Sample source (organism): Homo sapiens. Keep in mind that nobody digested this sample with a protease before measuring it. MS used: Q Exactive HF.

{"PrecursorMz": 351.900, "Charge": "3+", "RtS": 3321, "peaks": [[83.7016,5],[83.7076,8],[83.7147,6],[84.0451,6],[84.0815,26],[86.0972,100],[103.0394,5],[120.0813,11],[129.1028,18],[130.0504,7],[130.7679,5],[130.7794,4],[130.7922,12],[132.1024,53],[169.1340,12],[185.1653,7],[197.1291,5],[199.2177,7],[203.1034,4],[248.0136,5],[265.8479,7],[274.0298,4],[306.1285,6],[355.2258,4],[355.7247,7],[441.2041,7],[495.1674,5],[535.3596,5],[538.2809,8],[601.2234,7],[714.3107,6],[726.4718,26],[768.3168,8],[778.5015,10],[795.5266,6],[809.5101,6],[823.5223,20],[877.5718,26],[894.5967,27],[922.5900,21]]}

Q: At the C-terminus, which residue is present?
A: Leucine or isoleucine, written L/I.

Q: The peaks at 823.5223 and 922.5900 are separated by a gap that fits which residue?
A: With a residue mass of 99.0684, valine (V) matches the gap of 99.0677.

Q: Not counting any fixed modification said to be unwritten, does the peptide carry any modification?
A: No, none to report.

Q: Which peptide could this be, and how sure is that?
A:
1) KKMPKIPVL, probability 98%

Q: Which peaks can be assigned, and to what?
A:
ion	m/z
y1	132.1024
b2²⁺	129.1028
b6	726.4718
b7	823.5223
b8	922.5900
b6-NH3²⁺	355.2258
a7	795.5266
a8	894.5967
PV-CO internal	169.1340
PV internal	197.1291
PKIPV internal	535.3596
Imm-K-NH3	84.0815
Imm-L/I	86.0972

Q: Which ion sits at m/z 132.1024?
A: The peak at m/z 132.1024 is the ion y1, which here means the last residue (L), charge 1+.

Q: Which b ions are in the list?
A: b2, b6, b7 and b8.

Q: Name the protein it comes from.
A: TRPM8 channel-associated factor 1 (TCAF1, Q9Y4C2), residues 197 to 205.